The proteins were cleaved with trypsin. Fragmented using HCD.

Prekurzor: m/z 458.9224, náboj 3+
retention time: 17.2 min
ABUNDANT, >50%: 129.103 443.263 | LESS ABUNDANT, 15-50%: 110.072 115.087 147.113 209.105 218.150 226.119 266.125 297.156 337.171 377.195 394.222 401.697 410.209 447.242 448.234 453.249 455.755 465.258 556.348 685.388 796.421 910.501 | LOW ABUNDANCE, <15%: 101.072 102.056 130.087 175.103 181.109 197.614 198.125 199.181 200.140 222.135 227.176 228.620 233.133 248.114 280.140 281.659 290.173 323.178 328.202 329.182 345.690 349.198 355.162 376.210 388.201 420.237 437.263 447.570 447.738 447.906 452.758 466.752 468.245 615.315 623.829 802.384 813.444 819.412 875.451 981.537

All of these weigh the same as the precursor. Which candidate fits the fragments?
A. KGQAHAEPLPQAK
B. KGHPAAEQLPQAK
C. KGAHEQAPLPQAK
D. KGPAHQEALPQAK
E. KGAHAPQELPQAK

Answer: E

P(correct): 0.99
Peak labels: 147.113 [y1] | 218.150 [y2] | 443.263 [y4] | 222.135 [y4(2+)] | 556.348 [y5] | 685.388 [y6] | 813.444 [y7] | 910.501 [y8] | 455.755 [y8(2+)] | 981.537 [y9] | 623.829 [y12(2+)] | 394.222 [b4] | 197.614 [b4(2+)] | 465.258 [b5] | 233.133 [b5(2+)] | 281.659 [b6(2+)] | 345.690 [b7(2+)] | 819.412 [b8] | 410.209 [b8(2+)] | 466.752 [b9(2+)] | 129.103 [y1-H2O] | 130.087 [y1-NH3] | 200.140 [y2-H2O] | 329.182 [y3-NH3] | 796.421 [y7-NH3] | 615.315 [y12-NH3(2+)] | 376.210 [b4-H2O] | 377.195 [b4-NH3] | 447.242 [b5-H2O] | 448.234 [b5-NH3] | 337.171 [b7-NH3(2+)] | 802.384 [b8-NH3] | 401.697 [b8-NH3(2+)] | 437.263 [a5] | 453.249 [precursor-NH3(3+)] | 181.109 [int(AH-CO)] | 198.125 [int(PQ-CO)] | 209.105 [int(AH)] | 226.119 [int(PQ)] | 266.125 [int(GAH)] | 280.140 [int(AHA)] | 297.156 [int(APQ)] | 355.162 [int(PQE)] | 468.245 [int(PQEL)] | 101.072 [imm(Q)] | 102.056 [imm(E)] | 110.072 [imm(H)]